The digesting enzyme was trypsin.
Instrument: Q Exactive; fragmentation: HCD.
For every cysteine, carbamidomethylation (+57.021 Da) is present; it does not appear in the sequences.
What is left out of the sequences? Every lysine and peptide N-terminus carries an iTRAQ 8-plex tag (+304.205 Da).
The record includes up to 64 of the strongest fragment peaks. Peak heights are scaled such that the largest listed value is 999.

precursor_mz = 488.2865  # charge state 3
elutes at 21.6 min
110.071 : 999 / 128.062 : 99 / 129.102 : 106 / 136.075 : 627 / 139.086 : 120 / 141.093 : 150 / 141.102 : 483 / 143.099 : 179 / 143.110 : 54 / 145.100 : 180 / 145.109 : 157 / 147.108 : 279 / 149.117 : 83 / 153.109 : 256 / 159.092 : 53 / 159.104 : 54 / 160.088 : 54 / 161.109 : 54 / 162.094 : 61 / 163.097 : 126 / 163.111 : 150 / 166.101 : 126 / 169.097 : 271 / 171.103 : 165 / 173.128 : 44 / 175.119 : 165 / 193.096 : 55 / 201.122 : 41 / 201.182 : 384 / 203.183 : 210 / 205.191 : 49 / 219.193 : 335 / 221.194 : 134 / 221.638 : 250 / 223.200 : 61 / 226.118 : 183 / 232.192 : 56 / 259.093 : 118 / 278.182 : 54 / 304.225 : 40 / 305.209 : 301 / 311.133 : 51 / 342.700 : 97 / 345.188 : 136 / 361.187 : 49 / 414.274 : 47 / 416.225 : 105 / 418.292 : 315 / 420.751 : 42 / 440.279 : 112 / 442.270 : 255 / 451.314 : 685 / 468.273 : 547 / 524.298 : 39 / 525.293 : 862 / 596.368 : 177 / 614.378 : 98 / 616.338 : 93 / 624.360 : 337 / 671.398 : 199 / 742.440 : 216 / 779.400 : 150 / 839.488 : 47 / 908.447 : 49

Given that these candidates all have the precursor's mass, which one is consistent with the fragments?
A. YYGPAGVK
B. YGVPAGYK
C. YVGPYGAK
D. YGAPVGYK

B: YGVPAGYK. Matches among the b and y ions: 2 for A, 8 for B, 5 for C and 5 for D.

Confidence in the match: very strong
Peak identities: 136.075 is imm. Y, 226.118 is internal PAG, 305.209 is intact tag, 440.279 is a1, 451.314 is y1, 468.273 is b1, 525.293 is b2, 596.368 is a3, 614.378 is y2, 624.360 is b3, 671.398 is y3, 742.440 is y4, 839.488 is y5